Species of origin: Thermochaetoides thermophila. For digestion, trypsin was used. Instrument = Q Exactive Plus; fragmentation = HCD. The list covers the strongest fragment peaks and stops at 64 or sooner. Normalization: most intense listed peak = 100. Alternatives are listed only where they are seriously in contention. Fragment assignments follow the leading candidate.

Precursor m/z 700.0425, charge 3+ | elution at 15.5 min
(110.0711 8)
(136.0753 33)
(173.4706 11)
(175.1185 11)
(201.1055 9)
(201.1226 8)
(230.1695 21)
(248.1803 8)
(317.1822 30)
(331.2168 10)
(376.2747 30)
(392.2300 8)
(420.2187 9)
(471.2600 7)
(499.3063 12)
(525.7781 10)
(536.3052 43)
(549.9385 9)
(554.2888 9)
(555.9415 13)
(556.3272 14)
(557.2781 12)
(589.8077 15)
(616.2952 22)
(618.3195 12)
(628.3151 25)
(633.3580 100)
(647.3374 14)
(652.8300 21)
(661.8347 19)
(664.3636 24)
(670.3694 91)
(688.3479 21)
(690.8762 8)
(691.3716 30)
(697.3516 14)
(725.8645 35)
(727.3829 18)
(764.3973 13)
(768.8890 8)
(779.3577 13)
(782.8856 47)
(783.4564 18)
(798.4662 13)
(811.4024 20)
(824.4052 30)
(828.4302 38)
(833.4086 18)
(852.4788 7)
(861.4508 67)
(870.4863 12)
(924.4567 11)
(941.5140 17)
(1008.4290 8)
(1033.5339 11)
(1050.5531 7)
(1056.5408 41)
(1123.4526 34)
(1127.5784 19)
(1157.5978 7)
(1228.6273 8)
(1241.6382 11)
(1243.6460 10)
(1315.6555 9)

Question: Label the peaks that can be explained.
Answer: 110.0711 is imm. H, 175.1185 is y1, 230.1695 is whole tag, 331.2168 is b1, 420.2187 is y4, 471.2600 is y9(2+), 499.3063 is b3, 556.3272 is b4, 557.2781 is y5, 628.3151 is y6, 670.3694 is b5, 727.3829 is y7, 783.4564 is b6, 811.4024 is y8-NH3, 828.4302 is y8, 852.4788 is b7-H2O, 870.4863 is b7, 941.5140 is y9, 1056.5408 is y10, 1127.5784 is y11, 1157.5978 is b10, 1228.6273 is y12, 1315.6555 is y13

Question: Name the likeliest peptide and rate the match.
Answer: [+229.1629]-TPAGNISTAN[+0.9840]LTVAHSASR
Confidence in the match: 0.99

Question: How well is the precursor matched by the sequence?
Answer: Calculated m/z: 700.0412; error: +1.9 ppm.

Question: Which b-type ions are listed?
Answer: b1, b3, b4, b5, b6, b7 and b10.